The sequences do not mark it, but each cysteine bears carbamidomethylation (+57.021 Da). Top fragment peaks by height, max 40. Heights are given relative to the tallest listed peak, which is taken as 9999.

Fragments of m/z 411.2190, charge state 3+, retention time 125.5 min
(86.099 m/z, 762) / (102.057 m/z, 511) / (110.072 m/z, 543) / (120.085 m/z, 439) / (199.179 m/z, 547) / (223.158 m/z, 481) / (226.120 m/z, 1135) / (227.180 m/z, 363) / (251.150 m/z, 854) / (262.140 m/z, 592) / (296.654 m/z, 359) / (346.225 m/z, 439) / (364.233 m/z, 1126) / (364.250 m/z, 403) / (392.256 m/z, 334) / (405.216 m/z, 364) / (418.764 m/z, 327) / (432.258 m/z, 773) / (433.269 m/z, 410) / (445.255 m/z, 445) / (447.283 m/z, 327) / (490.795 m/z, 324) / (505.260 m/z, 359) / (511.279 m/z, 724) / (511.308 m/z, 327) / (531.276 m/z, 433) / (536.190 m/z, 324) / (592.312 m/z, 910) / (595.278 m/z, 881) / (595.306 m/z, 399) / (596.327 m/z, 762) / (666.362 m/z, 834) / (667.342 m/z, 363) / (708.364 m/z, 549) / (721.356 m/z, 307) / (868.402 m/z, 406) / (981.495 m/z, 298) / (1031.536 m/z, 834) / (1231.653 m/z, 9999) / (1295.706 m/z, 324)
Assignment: HLIFESDKDK, secure, 99%
PTMs: none; Error: +8.7 ppm; Intensity explained: 28%; Cleavages seen: 6 of 9; Residues the ladder does not order: H1-L2, D7-K8, D9-K10
Annotated peaks:
86.099: L/I immonium
102.057: E immonium
110.072: H immonium
223.158: a(2)
251.150: b(2)
262.140: y(2)
296.654: y(5) 2+
346.225: b(3)-H2O
364.233: b(3)
405.216: parent-H2O 3+
505.260: y(4)
511.308: b(4)
592.312: y(5)
721.356: y(6)
868.402: y(7)
981.495: y(8)

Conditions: The sample material stems from Xenopus laevis. Digestion protease: trypsin.